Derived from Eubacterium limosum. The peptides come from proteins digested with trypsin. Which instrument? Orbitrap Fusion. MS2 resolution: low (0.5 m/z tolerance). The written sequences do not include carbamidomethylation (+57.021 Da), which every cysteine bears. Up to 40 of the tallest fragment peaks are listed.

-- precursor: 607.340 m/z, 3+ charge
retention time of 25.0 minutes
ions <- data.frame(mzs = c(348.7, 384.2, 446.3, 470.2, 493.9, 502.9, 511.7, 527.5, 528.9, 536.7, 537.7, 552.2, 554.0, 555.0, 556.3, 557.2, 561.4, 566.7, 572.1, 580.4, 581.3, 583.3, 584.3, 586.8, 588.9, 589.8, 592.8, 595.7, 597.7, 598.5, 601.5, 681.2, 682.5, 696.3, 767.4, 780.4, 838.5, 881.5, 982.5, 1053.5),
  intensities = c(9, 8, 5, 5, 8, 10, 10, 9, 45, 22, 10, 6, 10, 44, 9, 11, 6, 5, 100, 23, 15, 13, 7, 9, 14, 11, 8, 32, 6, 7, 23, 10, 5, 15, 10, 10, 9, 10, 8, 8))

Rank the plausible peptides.
RVNVNIAATTVENYKK, probability 99%

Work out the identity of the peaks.
mz,ion
348.7,b6++
384.2,b7++
470.2,b9++
527.5,y9++
552.2,y4
554.0,y10-H2O++
561.4,b11-H2O++
583.3,b5
601.5,precursor-H2O+++
681.2,y5
696.3,b6
767.4,b7
780.4,y6
838.5,b8
881.5,y7
982.5,y8
1053.5,y9

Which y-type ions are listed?
y4, y5, y6, y7, y8 and y9.

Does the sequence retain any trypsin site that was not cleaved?
The count is 2, after R1 and K15.

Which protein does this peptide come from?
[FeFe] hydrogenase H-cluster radical SAM maturase HydG (B2M23_09770, A0AAC9QUA7), residues 172 to 187; the same sequence is also encoded elsewhere (other genes: 1).